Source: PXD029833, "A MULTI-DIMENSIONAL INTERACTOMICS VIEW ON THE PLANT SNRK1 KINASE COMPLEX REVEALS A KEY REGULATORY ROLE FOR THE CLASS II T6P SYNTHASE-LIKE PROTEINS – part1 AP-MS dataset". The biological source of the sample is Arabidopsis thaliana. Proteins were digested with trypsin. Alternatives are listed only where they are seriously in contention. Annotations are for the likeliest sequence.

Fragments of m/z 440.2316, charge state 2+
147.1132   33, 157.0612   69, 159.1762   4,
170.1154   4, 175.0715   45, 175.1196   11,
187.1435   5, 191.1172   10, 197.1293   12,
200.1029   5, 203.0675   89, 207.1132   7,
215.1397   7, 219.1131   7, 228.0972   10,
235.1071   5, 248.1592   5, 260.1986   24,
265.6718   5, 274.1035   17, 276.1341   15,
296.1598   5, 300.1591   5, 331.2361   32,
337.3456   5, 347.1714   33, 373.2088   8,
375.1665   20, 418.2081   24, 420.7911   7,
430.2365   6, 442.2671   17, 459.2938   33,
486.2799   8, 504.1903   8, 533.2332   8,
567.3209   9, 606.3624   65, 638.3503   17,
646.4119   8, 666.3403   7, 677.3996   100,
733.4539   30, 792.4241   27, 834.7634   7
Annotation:
147.11 y1
175.07 a2
191.12 int AF-CO
200.10 int QA
203.07 b2
219.11 int AF
260.20 y2
274.10 b3
276.13 int FQ
331.24 y3
347.17 int AFQ
418.21 int AFQA
442.27 y4-NH3
459.29 y4
606.36 y5
677.40 y6
792.42 y7
Leading candidate: SDAFQALK
Est. probability: 0.99
Modified residues: none; Molecular formula: C39H62N10O13; Monoisotopic mass: 878.4498 Da; Error: -1.3 ppm; Backbone bonds with an ion: 7 of 7; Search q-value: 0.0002; Measured neutral mass: 878.449 Da; Stretches of unproven order: none